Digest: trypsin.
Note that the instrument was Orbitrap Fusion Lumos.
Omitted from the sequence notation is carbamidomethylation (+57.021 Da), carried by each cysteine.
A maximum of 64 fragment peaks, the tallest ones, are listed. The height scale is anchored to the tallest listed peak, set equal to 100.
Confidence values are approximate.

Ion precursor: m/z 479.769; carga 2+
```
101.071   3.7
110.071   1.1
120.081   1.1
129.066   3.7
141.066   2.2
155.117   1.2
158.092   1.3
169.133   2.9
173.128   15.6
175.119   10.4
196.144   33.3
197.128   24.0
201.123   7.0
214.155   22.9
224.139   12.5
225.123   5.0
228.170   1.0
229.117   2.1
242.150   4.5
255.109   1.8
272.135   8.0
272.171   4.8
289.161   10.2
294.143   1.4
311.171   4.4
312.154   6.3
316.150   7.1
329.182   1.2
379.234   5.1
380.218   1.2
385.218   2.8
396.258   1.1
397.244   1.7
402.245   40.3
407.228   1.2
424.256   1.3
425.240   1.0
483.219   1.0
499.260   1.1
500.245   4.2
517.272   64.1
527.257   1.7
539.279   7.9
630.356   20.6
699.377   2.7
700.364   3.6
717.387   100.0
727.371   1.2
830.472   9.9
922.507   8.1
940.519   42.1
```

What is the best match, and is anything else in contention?
QLSLDINR
Est. probability: 99%
Other possibilities: n/a

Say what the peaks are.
{"y1": 175.12, "y2": 289.16, "y3": 402.25, "y4": 517.27, "y5": 630.36, "y6": 717.39, "y7": 830.47, "b2": 242.15, "b3": 329.18, "y1-NH3": 158.09, "y2-NH3": 272.14, "y3-NH3": 385.22, "y4-H2O": 499.26, "y4-NH3": 500.25, "y6-H2O": 699.38, "y6-NH3": 700.36, "y7-NH3++": 407.23, "b2-H2O": 224.14, "b2-NH3": 225.12, "b3-H2O": 311.17, "b3-NH3": 312.15, "b4-H2O": 424.26, "b4-NH3": 425.24, "b5-H2O": 539.28, "a1": 101.07, "a2": 214.16, "int LS-CO": 173.13, "int LS": 201.12, "int LD": 229.12, "int SLD": 316.15}

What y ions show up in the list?
y1, y2, y3, y4, y5, y6 and y7.

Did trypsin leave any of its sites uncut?
No.

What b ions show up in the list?
b2 and b3.

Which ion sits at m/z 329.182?
m/z 329.182 represents b3, namely the first 3 residues (QLS), charge 1+.